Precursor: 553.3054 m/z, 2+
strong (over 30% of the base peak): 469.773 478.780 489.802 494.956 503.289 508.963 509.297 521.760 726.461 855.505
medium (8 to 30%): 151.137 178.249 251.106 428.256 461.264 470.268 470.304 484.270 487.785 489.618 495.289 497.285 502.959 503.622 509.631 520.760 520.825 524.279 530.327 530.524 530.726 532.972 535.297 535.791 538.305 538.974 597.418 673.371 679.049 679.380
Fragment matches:
* 251.106 = y2
* 428.256 = b7++
* 469.773 = b8-H2O++
* 470.268 = b8-NH3++
* 478.780 = b8++
* 597.418 = b5
* 726.461 = b6
* 855.505 = b7
Peptide call: KRKALEETM (0.99)
PTMs: none | Monoisotopic mass: 1104.5961 Da | Precursor mass error: +0.1 ppm | Share of listed intensity explained: 26% | Bond coverage: 4 of 8

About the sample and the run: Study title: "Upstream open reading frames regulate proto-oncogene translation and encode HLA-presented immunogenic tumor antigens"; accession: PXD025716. Species of origin: Homo sapiens. The sample: material: CD34-enriched hematopoietic progenitor cells from mobilized blood; clinical group: benign (no hematological malignancy); extract: HLA class I peptides (W6/32 immunoaffinity); method: nano-LC-MS/MS, Orbitrap Fusion Lumos, CID, positive. A protease was not used on the sample before the peptides were measured. Frag. method: CID.